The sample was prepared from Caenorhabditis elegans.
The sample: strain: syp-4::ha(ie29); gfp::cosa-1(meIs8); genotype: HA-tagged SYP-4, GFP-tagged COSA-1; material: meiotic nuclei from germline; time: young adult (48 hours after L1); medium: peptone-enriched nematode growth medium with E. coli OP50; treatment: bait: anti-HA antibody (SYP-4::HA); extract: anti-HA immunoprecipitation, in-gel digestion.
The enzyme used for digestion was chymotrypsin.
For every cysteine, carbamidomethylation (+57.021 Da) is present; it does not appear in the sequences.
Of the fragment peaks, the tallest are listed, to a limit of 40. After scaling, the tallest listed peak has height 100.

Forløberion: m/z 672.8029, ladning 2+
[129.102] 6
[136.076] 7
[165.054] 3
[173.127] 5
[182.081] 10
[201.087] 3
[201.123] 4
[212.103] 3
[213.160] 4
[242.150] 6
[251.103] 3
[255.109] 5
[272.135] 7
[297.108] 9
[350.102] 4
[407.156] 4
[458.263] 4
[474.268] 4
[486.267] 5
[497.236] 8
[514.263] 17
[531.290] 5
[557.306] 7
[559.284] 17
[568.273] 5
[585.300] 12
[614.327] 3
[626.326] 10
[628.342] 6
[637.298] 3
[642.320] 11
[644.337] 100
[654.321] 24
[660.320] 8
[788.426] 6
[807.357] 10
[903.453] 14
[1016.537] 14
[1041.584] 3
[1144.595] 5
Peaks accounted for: {"y1": 182.081, "y2": 297.108, "b4": 458.263, "b6": 660.320, "b7": 807.357, "y3-H2O": 407.156, "Imm-Y": 136.076}
Putative peptide: KDTISDM[+15.9949]IQDY (confident, 99%)
Chemical formula: C56H89N13O23S | Calculated mass: 1343.5915 Da | Bond coverage: 5 of 10 | Protein: DNA replication licensing factor MCM7 (mcm-7, O16297) | Measured neutral mass: 1343.591 Da | Order taken from the database: K1-I4, S5-D6, I8-Q9